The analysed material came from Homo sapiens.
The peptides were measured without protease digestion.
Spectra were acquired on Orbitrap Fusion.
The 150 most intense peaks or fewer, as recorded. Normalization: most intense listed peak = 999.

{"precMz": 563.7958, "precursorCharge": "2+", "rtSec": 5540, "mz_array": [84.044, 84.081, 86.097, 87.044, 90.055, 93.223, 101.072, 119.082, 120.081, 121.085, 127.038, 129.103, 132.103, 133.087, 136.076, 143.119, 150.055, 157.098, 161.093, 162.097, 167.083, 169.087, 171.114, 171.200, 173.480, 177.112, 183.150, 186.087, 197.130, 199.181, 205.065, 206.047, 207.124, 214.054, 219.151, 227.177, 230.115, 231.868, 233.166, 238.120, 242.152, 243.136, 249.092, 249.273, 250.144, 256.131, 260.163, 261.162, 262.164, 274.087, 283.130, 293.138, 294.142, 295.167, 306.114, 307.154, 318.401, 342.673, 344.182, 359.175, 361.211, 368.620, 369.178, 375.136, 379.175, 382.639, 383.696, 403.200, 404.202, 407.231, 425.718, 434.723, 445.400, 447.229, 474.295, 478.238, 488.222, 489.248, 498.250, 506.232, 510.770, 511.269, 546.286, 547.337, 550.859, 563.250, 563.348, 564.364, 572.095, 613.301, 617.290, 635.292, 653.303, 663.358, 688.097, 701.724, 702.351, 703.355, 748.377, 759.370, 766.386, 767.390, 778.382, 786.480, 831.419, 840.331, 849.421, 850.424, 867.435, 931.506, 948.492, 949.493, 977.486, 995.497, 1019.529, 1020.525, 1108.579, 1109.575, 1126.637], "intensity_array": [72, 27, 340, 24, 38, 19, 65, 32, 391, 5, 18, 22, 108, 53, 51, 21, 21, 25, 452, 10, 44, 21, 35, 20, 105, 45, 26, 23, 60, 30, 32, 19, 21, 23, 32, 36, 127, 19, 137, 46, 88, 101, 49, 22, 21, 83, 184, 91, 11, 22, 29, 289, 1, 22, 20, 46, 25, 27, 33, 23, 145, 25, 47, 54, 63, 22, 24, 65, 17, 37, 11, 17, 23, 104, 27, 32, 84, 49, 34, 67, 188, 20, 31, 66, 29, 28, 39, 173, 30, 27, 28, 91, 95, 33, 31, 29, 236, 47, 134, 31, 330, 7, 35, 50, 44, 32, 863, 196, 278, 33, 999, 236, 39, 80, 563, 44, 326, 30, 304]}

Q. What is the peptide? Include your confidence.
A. TM[Oxidation]GSIFITQL (prob. 0.99)

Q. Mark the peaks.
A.
Q-NH3 immonium: 84.044
L/I immonium: 86.097
Q immonium: 101.072
F immonium: 120.081
F immonium M+1: 121.085
y(1): 132.103
y(2)-H2O: 242.152
y(2)-NH3: 243.136
b(2): 249.092
y(2): 260.163
b(3): 306.114
y(3)-NH3: 344.182
y(3): 361.211
b(4)-H2O: 375.136
y(4): 474.295
a(5): 478.238
b(5)-H2O: 488.222
b(5): 506.232
b(6)-H2O: 635.292
b(6): 653.303
b(7)-H2O: 748.377
b(7): 766.386
b(7) M+1: 767.390
b(8)-H2O: 849.421
b(8)-H2O M+1: 850.424
b(8): 867.435
b(9)-H2O: 977.486
b(9): 995.497